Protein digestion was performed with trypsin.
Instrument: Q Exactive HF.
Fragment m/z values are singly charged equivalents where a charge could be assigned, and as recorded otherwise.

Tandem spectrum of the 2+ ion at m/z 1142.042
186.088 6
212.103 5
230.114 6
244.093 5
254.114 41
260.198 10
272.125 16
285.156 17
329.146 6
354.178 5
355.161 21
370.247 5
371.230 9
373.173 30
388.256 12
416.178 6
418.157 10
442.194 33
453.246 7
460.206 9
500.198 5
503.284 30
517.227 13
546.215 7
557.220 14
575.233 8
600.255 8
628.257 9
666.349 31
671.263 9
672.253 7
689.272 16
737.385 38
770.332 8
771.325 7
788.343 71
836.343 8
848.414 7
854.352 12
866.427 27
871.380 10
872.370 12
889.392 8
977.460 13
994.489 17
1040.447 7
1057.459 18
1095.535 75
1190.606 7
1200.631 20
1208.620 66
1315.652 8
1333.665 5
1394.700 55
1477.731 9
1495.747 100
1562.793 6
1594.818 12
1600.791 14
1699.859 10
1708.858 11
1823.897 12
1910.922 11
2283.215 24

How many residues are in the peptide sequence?
19 residues in total.

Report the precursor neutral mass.
(m/z − 1.00728) × 2 = 2282.069 Da.

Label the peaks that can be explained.
260.198 [y_2 +LK], 388.256 [y_3 +Q], 503.284 [y_4 +D], 666.349 [y_5 +Y], 737.385 [y_6 +A], 866.427 [y_7 +E], 994.489 [y_8 +Q], 1095.535 [y_9 +T], 1208.620 [y_10 +L], 1394.700 [y_11 +W], 1495.747 [y_12 +T], 1594.818 [y_13 +V], 1708.858 [y_14 +N], 1823.897 [y_15 +D], 1910.922 [y_16 +S], 272.125 [b_2 +(ac)-TQ], 373.173 [b_3 +T], 460.206 [b_4 +S], 575.233 [b_5 +D], 689.272 [b_6 +N], 788.343 [b_7 +V], 889.392 [b_8 +T], 370.247 [y_3-18], 371.230 [y_3-17], 848.414 [y_7-18], 977.460 [y_8-17], 1190.606 [y_10-18], 1477.731 [y_12-18], 254.114 [b_2-18], 355.161 [b_3-18], 442.194 [b_4-18], 557.220 [b_5-18], 671.263 [b_6-18], 672.253 [b_6-17], 770.332 [b_7-18], 771.325 [b_7-17], 871.380 [b_8-18], 872.370 [b_8-17], 1057.459 [b_9-18], 212.103 [int QT-18], 230.114 [int QT], 244.093 [int DQ], 329.146 [int DNV], 416.178 [int SDNV], 418.157 [int TSDN]

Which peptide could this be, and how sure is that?
(ac)-TQTSDNVTWLTQEAYDQLK (confidence 99%)

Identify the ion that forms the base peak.
m/z 1495.747 is identified as y_12, representing the last 12 residues (TWLTQEAYDQLK), charge 1+.

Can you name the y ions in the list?
y2, y3, y4, y5, y6, y7, y8, y9, y10, y11, y12, y13, y14, y15 and y16.